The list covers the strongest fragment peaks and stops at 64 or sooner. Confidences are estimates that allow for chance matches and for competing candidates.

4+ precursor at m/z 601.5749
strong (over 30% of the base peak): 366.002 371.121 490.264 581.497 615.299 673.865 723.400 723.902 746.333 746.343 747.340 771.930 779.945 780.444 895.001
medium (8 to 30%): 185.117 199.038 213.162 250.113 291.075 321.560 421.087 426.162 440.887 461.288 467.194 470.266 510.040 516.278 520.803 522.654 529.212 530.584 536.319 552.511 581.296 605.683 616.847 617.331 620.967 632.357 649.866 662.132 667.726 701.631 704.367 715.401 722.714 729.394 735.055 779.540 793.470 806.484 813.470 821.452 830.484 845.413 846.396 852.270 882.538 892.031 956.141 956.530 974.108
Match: DERTLMVLVNYIYFKGKWK (very likely, 90%)
Modifications: none; Elemental formula: C114H175N27O28S; Cleavages seen: 9 of 18; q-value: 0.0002; Source protein: Serine protease inhibitor A3K (Serpina3k, P07759); Protein positions: 199-217; Order not shown by the fragments: D1-L5, Y11-I12, F14-G16, K17-K19
Assigned peaks:
  673.865 y10^2
  490.264 int. LVNY
  780.444 y12^2 iso1
  723.400 y11^2
  895.001 y14^2
  746.343 b6
  779.945 y12^2
  615.299 b5
  470.266 y7-NH3^2
  845.413 b7
  616.847 y9^2
  461.288 y3
  793.470 y6
  956.530 y7

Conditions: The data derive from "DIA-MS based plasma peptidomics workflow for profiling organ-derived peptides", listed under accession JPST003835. Derived from Mus musculus. Sample details: material: pancreas; extract: endogenous peptide extract. Digestion protocol: none (no protease). Measurements were performed with timsTOF HT as the instrument.